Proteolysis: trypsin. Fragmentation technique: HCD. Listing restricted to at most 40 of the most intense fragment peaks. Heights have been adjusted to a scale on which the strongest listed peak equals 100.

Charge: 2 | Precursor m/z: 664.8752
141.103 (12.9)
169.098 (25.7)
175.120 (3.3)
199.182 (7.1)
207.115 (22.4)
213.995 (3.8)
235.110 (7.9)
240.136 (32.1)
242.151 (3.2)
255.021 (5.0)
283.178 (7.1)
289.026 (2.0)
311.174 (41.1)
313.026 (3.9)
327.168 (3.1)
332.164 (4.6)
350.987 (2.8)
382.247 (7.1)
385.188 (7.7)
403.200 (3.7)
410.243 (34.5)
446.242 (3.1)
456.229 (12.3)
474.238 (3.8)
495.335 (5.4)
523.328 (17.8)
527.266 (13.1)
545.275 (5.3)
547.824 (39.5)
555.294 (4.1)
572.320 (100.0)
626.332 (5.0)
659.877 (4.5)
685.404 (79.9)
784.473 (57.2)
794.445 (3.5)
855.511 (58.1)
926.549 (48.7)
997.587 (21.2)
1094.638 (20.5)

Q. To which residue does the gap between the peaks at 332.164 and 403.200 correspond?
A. Observed difference: 71.036. Matching residue: alanine (A). Residue mass: 71.037.

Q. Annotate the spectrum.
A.
572.320	y_6
685.404	y_7
855.511	y_9
784.473	y_8
926.549	y_10
311.174	int(PAAA)
547.824	y_12^2
410.243	int(PAAAV)
240.136	int(PAA)
169.098	int(PA)
207.115	a_2
997.587	y_11
1094.638	y_12
523.328	int(PAAAVL)
527.266	b_6-18
141.103	int(PA-28)
456.229	b_5-18
235.110	b_2
385.188	b_4-18
545.275	b_6
626.332	b_7-18
332.164	b_3
555.294	y_6-17
474.238	b_5
403.200	b_4
175.120	y_1
242.151	int(AAV)
327.168	int(PTGA)
446.242	a_5

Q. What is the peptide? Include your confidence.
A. SFPAAAVLPTGAAR
Assignment confidence: 0.99